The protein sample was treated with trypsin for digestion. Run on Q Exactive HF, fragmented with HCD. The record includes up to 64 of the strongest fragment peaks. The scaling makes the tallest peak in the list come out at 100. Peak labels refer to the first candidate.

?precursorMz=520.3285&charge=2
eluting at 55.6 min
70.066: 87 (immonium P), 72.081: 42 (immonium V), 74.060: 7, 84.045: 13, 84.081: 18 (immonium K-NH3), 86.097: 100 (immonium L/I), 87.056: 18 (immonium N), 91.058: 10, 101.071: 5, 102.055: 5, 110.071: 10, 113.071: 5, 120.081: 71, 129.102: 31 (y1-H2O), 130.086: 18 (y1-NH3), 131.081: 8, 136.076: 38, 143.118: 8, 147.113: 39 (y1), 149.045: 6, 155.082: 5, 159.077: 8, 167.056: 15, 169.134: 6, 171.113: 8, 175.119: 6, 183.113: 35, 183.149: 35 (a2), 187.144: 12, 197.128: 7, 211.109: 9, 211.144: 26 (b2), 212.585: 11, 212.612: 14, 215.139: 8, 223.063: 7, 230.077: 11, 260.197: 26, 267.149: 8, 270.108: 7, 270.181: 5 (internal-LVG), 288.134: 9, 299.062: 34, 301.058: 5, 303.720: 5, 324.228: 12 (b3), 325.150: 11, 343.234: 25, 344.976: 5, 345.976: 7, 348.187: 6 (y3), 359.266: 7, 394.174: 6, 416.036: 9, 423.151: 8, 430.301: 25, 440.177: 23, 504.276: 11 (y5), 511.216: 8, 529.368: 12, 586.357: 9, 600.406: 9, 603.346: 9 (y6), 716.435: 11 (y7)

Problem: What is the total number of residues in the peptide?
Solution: Residues: 10.

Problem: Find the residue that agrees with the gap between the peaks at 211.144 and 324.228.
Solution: Gap: 113.084 | Match: leucine or isoleucine (L/I) | Residue mass: 113.084

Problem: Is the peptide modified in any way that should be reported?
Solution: No modification to report.

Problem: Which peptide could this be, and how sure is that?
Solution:
1. LPILVGVSNK, 99%

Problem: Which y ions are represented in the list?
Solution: y1, y3, y5, y6 and y7.

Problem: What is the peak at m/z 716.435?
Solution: m/z 716.435 is labelled y7, which refers to the last 7 residues (LVGVSNK), charge 1+.

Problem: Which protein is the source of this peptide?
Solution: Dihydropteroate synthase (R53137_KAKDMLNK_01159, A0ABN9Z079), residues 303 to 312; the same sequence is also encoded elsewhere (other genes: 1).

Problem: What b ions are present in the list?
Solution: b2 and b3.